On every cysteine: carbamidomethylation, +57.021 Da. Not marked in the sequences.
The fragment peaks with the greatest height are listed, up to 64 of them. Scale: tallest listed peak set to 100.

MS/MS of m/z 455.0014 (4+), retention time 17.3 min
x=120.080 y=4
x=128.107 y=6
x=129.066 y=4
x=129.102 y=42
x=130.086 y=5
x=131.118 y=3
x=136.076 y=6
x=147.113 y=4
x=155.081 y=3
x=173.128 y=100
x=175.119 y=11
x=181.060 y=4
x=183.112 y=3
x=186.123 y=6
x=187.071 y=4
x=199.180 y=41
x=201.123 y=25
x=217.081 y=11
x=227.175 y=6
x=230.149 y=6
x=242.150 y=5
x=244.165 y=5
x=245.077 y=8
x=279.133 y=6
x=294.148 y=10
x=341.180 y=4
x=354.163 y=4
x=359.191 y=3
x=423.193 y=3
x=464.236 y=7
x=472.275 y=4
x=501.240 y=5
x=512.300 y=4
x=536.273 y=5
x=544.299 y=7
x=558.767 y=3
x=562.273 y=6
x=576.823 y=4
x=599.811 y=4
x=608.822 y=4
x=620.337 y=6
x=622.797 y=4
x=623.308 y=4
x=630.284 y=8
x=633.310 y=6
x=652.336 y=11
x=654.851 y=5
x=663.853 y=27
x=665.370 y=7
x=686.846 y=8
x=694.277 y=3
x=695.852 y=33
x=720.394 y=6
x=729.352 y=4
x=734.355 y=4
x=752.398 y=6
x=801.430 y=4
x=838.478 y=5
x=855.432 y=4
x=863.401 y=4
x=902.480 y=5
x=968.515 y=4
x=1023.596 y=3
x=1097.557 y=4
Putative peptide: TVLISSEGKTHKLEM(ox)K
Match confidence: almost certain, 99%
Competing matches: none
Modified residues: oxidation on M15
Molecular formula: C78H137N21O26S
Monoisotopic mass: 1815.9764 Da
Error: +0.0 ppm
Bond coverage: 12 of 15
Source protein: Titin (TTN, Q8WZ42)
Protein's organism: Homo sapiens
Stretches of unproven order: T1-V2, G8-K9, H11-K12
Fragment ions: 147.11 y1, 294.15 y2, 423.19 y3, 536.27 y4, 801.43 y6, 902.48 y7, 544.30 y9^2, 608.82 y10^2, 652.34 y11^2, 695.85 y12^2, 464.24 y12^3, 752.40 y13^2, 201.12 b2, 129.10 y1-H2O, 130.09 y1-NH3, 230.15 y2-CH4SO, 359.19 y3-CH4SO, 472.28 y4-CH4SO, 838.48 y7-CH4SO, 1023.60 y9-CH4SO, 512.30 y9-CH4SO^2, 576.82 y10-CH4SO^2, 599.81 y10-H2O^2, 620.34 y11-CH4SO^2, 663.85 y12-CH4SO^2, 686.85 y12-H2O^2, 720.39 y13-CH4SO^2, 183.11 b2-H2O, 173.13 a2, 186.12 internal GK, 187.07 internal EG, 199.18 internal LI-CO, 217.08 internal SE, 227.18 internal LI

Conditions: Sample: Homo sapiens. Digested with trypsin. Frag. method: HCD.